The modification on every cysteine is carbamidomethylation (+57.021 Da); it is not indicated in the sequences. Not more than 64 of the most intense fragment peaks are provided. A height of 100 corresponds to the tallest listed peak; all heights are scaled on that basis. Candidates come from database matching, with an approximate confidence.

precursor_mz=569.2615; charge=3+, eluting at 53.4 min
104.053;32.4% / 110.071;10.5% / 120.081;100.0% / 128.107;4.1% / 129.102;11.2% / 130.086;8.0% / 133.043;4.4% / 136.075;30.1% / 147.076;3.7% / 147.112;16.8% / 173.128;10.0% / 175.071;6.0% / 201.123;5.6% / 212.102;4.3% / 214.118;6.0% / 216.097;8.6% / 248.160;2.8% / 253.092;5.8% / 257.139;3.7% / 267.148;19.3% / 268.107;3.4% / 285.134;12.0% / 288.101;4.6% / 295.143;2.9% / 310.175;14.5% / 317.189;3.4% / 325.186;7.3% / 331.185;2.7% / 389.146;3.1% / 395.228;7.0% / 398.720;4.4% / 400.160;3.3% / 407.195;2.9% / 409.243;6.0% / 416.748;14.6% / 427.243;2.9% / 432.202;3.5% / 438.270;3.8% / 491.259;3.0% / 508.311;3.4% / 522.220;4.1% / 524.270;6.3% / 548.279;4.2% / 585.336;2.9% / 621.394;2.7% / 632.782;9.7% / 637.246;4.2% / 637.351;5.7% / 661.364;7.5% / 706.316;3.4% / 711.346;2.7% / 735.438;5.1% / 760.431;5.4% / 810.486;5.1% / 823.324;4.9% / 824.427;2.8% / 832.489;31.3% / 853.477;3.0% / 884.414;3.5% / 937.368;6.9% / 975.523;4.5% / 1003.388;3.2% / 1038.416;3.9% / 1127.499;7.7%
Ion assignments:
147.112 y1 +K
310.175 y2 +Y
409.243 y3 +V
524.270 y4 +D
637.351 y5 +L
884.414 y7 +SC
1127.499 y9 +DQ
632.782 y10^2+ +H
706.316 y11^2+ +F
295.143 b2 +FF
129.102 y1-H2O
130.086 y1-NH3
147.076 y2-NH3^2+
267.148 a2
216.097 int(QS)
253.092 int(HD)
257.139 int(FH-CO)
285.134 int(FH)
389.146 int(CLD)
400.160 int(FHD)
432.202 int(FFH)
110.071 imm. H
120.081 imm. F
133.043 imm. C(cam)
136.075 imm. Y
ID: FFFHDQSCLDVYK, probability 99%
PTMs: only the fixed ones; Molecular formula: C80H108N18O22S; Backbone bonds with an ion: 9 of 12; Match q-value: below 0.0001; From protein: Complement C1q subcomponent subunit B-like isoform X1 (LOC116299674, A0A6P8IDG2); Order not fixed by the main ion series: D5-Q6, S7-C8

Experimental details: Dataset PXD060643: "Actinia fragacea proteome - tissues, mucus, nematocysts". The sample originates from Actinia fragacea. Sample conditions: material: nematocysts; extract: SDT buffer protein extract, trypsin digest. The proteins were cleaved with trypsin. The data come from Q Exactive HF.